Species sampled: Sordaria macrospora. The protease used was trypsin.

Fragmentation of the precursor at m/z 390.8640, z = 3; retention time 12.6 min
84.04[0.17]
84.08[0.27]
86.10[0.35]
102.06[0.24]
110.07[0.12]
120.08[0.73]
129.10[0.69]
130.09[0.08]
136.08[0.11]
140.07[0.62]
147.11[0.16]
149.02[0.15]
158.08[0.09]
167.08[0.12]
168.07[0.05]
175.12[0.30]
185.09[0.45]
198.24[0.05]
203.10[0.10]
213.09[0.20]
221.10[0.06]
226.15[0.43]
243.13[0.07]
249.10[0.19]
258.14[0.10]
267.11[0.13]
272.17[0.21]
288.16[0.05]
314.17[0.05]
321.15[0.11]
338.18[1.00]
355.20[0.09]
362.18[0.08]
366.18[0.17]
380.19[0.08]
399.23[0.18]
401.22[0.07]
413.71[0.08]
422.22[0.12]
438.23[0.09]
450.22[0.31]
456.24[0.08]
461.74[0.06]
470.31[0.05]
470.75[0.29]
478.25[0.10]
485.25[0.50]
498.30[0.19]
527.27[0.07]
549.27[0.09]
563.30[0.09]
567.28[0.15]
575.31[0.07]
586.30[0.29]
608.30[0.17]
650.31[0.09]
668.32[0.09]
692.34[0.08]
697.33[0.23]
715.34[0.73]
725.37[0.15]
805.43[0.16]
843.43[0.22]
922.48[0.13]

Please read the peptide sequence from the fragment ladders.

Precursor (3+) at m/z 390.8640: neutral mass 1169.570 Da.

y series | from C-terminus | start H2O + H+ (19.018):
y1 175.12: +156.10 = R
y2 338.18: +163.06 = Y
y3 485.25: +147.07 = F
y4 586.30: +101.05 = T
y5 715.34: +129.04 = E
y6 843.43: +128.09 = K
Difference between MH+ and the last y ion: 327.15 = an open gap

These singly charged ions give only part of the sequence: [gap 327.15]KETFYR.

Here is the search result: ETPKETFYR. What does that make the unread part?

- ETP: calculated 327.143, observed 327.15
Total: 1169.572 Da calculated, 1169.570 Da from the precursor.

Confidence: 0.99
Ions assigned: immonium E-H2O at 84.04, immonium K-NH3 at 84.08, a1 at 102.06, immonium F at 120.08, immonium Y at 136.08, y1 at 175.12, a2 at 203.10, b2-H2O at 213.09, internal PK at 226.15, y3++ at 243.13, internal KE at 258.14, y7+++ at 314.17, y2-NH3 at 321.15, y2 at 338.18, internal PKE at 355.20, y6-NH3++ at 413.71, y6++ at 422.22, b4-H2O at 438.23, b4 at 456.24, y7-H2O++ at 461.74, y7++ at 470.75, y3 at 485.25, b5-H2O at 567.28, y4 at 586.30, b6-H2O at 668.32, y5-H2O at 697.33, y5 at 715.34, y6 at 843.43, y7-H2O at 922.48
Probably co-isolated: VEHLELSSEK (3+, m/z 390.87): y1 at 147.11, b3 at 366.18, y4 at 450.22, y5 at 563.30, b5 at 608.30, y6 at 692.34, y7 at 805.43